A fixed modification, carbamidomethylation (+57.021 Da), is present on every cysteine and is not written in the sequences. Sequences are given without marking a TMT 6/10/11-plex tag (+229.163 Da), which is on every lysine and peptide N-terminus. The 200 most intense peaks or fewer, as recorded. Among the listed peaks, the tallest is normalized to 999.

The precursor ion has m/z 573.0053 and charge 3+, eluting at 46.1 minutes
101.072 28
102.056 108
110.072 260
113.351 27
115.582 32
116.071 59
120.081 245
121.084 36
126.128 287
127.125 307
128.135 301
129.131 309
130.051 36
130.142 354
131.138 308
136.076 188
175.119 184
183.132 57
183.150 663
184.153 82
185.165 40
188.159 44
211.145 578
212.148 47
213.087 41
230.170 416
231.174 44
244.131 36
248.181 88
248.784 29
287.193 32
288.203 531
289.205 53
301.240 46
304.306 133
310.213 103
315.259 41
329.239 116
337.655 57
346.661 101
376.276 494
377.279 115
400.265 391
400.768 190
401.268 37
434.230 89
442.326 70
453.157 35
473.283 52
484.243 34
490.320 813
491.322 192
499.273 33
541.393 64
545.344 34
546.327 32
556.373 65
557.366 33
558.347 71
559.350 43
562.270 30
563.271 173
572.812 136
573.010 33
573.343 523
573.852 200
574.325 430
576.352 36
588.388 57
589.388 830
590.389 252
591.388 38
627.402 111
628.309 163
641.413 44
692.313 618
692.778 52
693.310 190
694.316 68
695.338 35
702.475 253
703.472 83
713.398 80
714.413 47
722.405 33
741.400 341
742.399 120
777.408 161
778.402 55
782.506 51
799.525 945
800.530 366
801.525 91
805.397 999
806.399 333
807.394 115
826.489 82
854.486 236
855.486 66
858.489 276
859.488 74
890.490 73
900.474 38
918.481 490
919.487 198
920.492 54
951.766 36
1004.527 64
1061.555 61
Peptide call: GM[Oxidation]EELIPLVNK (0.99)
Formula: C71[13C]8H135N15[15N]2O22S
Mass error: +2.5 ppm
Bonds covered: 10 of 10
Protein match: Dynamin-2 (Dnm2, P39052)
Residues: 5-15
Species: Rattus norvegicus
Residues the ladder does not order: none
Ion assignments: y1 376.276 | y2 490.320 | y3 589.388 | y4 702.475 | y5 799.525 | y5(2+) 400.265 | b1 287.193 | b2 434.230 | b3 563.271 | b4 692.313 | b5 805.397 | b6 918.481 | y5-17 782.506 | b3-64 499.273 | b5-64 741.400 | b6-64 854.486 | b6-18 900.474 | a5 777.408 | a6 890.490 | internal-IP-28 183.150 | internal-IP 211.145 | internal-PLV 310.213 | Imm-E 102.056 | whole tag 230.170 | reporter ion 126.128 | reporter ion 127.125 | reporter ion 128.135 | reporter ion 129.131 | reporter ion 130.142 | reporter ion 131.138 | internal-IP-28 iso1 184.153 | internal-IP iso1 212.148 | whole tag iso1 231.174 | y1 iso1 377.279 | y5(2+) iso1 400.768 | y5(2+) iso2 401.268 | y2 iso1 491.322 | y3 iso1 590.389 | y3 iso2 591.388 | b4 iso1 693.310 | b4 iso2 694.316 | y4 iso1 703.472 | b5-64 iso1 742.399 | y5 iso1 800.530 | b5 iso1 806.399 | b6-64 iso1 855.486 | b6 iso1 919.487 | b6 iso2 920.492

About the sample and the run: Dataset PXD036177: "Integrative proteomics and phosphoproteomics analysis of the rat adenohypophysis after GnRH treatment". The sample comes from Rattus norvegicus. The sample: material: adenohypophysis; multiplexed conditions: negative control and GnRH (gonadorelin) treated. For digestion, trypsin was used. Instrument: Q Exactive HF, HCD.